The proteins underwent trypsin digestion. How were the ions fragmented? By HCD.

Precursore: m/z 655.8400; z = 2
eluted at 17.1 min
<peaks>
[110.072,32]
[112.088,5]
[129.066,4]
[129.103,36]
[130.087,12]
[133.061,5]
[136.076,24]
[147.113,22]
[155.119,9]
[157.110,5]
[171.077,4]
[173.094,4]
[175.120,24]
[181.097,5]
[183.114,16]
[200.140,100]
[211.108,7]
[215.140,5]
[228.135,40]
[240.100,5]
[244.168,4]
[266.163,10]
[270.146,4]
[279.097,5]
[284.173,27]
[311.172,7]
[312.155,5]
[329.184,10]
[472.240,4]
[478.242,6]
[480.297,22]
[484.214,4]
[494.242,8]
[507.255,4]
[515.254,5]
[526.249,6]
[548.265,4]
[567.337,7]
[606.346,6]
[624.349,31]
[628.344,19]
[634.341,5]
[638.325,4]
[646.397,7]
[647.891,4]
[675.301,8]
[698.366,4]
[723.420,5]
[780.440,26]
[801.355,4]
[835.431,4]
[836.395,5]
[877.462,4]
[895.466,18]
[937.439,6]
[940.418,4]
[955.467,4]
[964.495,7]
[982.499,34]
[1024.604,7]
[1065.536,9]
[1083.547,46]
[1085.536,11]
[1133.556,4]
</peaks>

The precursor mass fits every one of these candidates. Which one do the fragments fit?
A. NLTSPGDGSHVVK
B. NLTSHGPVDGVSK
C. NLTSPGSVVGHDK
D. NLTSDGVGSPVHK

D, NLTSDGVGSPVHK. Tally of matched b and y ions: 6 for A, 6 for B, 6 for C and 11 for D.

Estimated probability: 99%
Fragment ions: [(110.072, "imm(H)"), (129.103, "y1-H2O+"), (130.087, "y1-NH3+"), (147.113, "y1+"), (200.140, "a2+"), (211.108, "b2-NH3+"), (215.140, "internal-LT"), (228.135, "b2+"), (266.163, "y2-H2O+"), (284.173, "y2+"), (311.172, "b3-H2O+"), (312.155, "b3-NH3+"), (329.184, "b3+"), (480.297, "y4+"), (624.349, "y6+"), (723.420, "y7+"), (780.440, "y8+"), (877.462, "y9-H2O+"), (895.466, "y9+"), (964.495, "y10-H2O+"), (982.499, "y10+"), (1065.536, "y11-H2O+"), (1083.547, "y11+")]